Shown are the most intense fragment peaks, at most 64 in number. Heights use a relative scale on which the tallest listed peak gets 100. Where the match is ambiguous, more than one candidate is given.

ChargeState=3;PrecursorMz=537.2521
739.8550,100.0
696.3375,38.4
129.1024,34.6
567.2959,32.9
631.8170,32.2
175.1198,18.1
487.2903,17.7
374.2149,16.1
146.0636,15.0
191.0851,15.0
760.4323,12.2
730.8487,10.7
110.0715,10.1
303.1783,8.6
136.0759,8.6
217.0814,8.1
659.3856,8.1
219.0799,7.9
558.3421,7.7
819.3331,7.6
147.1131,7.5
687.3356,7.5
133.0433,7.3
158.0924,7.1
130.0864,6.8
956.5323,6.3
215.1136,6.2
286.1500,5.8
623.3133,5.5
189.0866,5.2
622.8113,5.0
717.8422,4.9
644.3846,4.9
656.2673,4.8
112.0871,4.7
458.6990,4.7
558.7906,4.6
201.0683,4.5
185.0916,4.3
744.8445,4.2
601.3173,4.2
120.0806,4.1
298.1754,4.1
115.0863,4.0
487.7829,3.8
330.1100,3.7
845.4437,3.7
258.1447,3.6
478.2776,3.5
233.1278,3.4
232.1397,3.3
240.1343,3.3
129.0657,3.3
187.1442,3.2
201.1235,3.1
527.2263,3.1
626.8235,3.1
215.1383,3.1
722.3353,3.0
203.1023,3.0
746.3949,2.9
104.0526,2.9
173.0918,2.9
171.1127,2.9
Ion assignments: Imm-M at 104.0526, Imm-R-NH3 at 112.0871, internal AG at 129.0657, Imm-C(cam) at 133.0433, y1-NH3 at 158.0924, internal TA at 173.0918, y1 at 175.1198, internal TT-H2O at 185.0916, internal SE-CO at 189.0866, a2 at 191.0851, b2-H2O at 201.0683, internal TT at 203.1023, y2-NH3 at 215.1136, internal SE at 217.0814, b2 at 219.0799, y2 at 232.1397, y3-NH3 at 286.1500, y3 at 303.1783, b3-H2O at 330.1100, y4 at 374.2149, y10-H2O++ at 478.2776, y6 at 558.3421, y11-NH3++ at 558.7906, y11++ at 567.2959, y12-H2O++ at 622.8113, y12-H2O++ isotope at 623.3133, y12++ at 631.8170, y7 at 659.3856, y13-H2O++ at 687.3356, y13++ at 696.3375, y14-H2O++ at 730.8487, y14++ at 739.8550, y8 at 760.4323, y10-NH3 at 956.5323
Matches:
1. MSEEC(cam)GRTTALAAGR	near certain, 99%
Elemental formula: C62H108N22O24S2
Theoretical neutral mass: 1608.7348 Da
Matched intensity: 68%
Backbone bonds with an ion: 11 of 14
Precursor neutral mass: 1608.734 Da
Residues whose order the peaks leave open: C5-R7, A10-L11

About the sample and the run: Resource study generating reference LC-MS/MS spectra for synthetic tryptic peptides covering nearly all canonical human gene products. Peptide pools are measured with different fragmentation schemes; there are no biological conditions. The sample: run type: standard. Spectra were acquired by HCD fragmentation. These are synthetic peptides, not a digest.